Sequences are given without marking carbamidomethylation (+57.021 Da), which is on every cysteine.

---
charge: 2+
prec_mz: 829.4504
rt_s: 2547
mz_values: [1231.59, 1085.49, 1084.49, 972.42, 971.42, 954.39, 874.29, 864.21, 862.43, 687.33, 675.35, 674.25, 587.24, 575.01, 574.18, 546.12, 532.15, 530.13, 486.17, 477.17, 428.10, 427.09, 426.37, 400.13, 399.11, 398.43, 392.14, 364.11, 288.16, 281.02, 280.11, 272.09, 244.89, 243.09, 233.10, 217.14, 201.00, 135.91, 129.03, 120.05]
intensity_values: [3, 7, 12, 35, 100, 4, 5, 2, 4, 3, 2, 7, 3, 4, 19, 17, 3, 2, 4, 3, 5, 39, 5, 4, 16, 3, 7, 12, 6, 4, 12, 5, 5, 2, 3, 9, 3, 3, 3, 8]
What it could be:
  (-17.03)-QAPFFLPTVSGLELR (very strong, 99%)
Modifications: cyclisation to pyroglutamate on the N-terminus
Calculated monoisotopic mass: 1656.8875 Da
Error: -0.8 ppm
Backbone bonds with an ion: 9 of 14
Order not fixed by the main ion series: Q1-P3, T8-V9, L12-E13, L14-R15
Assignments: {"288.16": "y2 +LR", "530.13": "y4 +LE", "587.24": "y5 +G", "674.25": "y6 +S", "874.29": "y8 +TV", "971.42": "y9 +P", "486.17": "y9 2+", "1084.49": "y10 +L", "1231.59": "y11 +F", "280.11": "b3 +(-17.03)-QAP", "427.09": "b4 +F", "574.18": "b5 +F", "687.33": "b6 +L", "954.39": "y9-NH3", "477.17": "y9-H2O 2+", "546.12": "a5", "399.11": "a4 or y3-H2O", "120.05": "imm. F", "428.10": "b4 M+1", "575.01": "b5 M+1", "675.35": "y6 M+1", "972.42": "y9 M+1", "1085.49": "y10 M+1"}

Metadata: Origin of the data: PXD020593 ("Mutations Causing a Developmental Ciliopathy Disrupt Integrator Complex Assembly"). The study's record names Drosophila melanogaster and Homo sapiens. Recorded for this sample: strain: S2. Peptides were generated by digestion with trypsin. Recorded on Orbitrap Fusion. The fragment scans are low resolution (about ±0.5 m/z).